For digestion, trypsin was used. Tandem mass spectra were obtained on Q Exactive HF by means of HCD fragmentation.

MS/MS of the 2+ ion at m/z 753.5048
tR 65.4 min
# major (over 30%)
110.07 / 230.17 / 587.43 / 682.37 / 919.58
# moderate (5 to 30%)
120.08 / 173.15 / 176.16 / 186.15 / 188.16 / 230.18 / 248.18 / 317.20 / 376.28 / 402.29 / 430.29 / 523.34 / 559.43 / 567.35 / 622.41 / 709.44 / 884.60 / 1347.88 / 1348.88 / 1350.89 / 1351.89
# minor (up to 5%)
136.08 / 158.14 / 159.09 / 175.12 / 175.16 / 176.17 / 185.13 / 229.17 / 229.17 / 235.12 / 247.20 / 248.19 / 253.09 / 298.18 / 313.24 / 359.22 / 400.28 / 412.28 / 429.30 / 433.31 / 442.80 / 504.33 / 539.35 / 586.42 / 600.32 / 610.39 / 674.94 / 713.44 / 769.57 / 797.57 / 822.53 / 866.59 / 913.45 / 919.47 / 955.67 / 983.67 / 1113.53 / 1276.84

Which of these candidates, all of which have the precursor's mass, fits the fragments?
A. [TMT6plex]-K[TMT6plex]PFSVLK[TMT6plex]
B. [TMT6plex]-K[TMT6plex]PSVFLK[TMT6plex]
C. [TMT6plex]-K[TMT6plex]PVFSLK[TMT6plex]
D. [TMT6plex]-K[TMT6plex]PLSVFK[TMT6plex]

D, peptide [TMT6plex]-K[TMT6plex]PLSVFK[TMT6plex].

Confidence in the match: confident
Peak identities: 120.08 is Imm-F; 230.17 is tag ion; 298.18 is PLS internal; 376.28 is y(1)+; 442.80 is b(4)++; 523.34 is y(2)+; 559.43 is a(1)+; 587.43 is b(1)+; 622.41 is y(3)+; 709.44 is y(4)+; 769.57 is a(3)+; 797.57 is b(3)+; 822.53 is y(5)+; 866.59 is b(4)-H2O+; 884.60 is b(4)+; 919.58 is y(6)+; 955.67 is a(5)+; 983.67 is b(5)+